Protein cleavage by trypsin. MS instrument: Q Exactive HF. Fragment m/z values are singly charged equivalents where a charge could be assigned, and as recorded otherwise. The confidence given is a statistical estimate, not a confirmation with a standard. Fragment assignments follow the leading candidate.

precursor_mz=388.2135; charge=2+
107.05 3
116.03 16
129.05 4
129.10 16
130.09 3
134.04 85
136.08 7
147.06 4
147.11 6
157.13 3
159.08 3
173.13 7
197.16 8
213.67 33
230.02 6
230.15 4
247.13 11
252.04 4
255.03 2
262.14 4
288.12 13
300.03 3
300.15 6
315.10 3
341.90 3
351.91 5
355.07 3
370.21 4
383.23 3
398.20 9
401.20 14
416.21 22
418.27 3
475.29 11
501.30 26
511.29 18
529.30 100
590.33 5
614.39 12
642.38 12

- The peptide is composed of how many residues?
  A total of 7 residues.

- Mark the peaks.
  134.04 y1+ | 247.13 y2+ | 230.15 b2+ | 416.21 b4+ | 529.30 b5+ | 642.38 b6+ | 116.03 y1-H2O+ | 398.20 b4-H2O+ | 511.29 b5-H2O+ | 501.30 a5+ | 614.39 a6+ | 159.08 internal TG | 288.12 internal TGE | 300.15 internal GEI | 401.20 internal TGEI

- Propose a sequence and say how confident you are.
  KTGEIID (confidence 0.90)

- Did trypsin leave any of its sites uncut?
  1, after K1.

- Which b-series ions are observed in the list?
  b2, b4, b5 and b6.

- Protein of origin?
  Large ribosomal subunit protein uL24 (rplX, P73309), residues 109 to 115.

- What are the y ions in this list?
  y1 and y2.